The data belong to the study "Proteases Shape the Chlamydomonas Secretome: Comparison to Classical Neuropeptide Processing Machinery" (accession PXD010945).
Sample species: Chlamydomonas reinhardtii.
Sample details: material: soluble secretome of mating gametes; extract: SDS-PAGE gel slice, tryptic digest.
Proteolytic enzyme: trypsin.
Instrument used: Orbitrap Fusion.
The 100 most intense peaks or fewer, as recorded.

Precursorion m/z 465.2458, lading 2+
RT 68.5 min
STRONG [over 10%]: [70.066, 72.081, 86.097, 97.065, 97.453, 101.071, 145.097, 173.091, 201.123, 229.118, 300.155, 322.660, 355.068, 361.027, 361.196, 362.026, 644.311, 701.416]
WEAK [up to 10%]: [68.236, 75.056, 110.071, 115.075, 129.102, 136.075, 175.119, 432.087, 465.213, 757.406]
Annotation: 175.119 is y1 | 361.196 is y2 | 644.311 is y5 | 322.660 is y5 2+ | 757.406 is y6 | 173.091 is b2 | 145.097 is a2 | 70.066 is imm(P) | 86.097 is imm(L/I)
Best candidate: TALPADWR
Reliability: strong
Lower-ranked matches: -
Elemental formula: C42H64N12O12
Calculated mass: 928.4767 Da
Share of listed intensity explained: 51%
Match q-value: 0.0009
Protein: Uncharacterized protein (CHLRE_10g436550v5, A0A2K3DA85)
Location: 307-314
Protein's organism: Chlamydomonas reinhardtii
Measured neutral mass: 928.477 Da
Order not fixed by the main ion series: T1-A2, P4-D6